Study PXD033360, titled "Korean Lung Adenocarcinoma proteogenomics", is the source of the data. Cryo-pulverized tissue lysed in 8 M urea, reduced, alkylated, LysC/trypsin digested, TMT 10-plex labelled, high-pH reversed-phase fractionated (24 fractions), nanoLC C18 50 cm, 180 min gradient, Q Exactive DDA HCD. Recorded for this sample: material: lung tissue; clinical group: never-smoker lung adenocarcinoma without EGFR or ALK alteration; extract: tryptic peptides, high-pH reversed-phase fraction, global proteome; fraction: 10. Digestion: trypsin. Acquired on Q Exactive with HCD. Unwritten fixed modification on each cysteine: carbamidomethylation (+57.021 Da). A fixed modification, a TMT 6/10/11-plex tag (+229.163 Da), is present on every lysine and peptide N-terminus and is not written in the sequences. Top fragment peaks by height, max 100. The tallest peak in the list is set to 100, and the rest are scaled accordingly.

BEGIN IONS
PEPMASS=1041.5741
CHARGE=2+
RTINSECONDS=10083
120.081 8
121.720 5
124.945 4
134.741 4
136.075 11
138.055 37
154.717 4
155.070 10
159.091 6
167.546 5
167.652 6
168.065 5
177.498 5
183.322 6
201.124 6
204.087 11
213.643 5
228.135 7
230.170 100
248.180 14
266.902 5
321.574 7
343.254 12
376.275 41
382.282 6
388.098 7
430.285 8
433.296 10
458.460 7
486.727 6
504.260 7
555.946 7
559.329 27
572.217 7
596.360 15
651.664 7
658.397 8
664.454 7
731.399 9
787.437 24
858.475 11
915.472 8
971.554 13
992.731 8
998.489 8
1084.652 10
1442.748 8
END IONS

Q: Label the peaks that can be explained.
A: 376.275 [y1 +K], 433.296 [y2 +G], 596.360 [y3 +Y], 998.489 [y7], 343.254 [b1 +L], 430.285 [b2 +S], 559.329 [b3 +E], 658.397 [b4 +V], 787.437 [b5 +E], 858.475 [b6 +A], 971.554 [b7 +L], 1084.652 [b8 +L], 136.075 [immonium Y], 230.170 [whole tag]

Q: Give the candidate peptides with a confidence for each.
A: LSEVEALLASEDYGK
Confidence: 99%

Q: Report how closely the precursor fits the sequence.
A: Calc. m/z 1041.5722, error +1.8 ppm.

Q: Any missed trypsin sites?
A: No missed cleavages.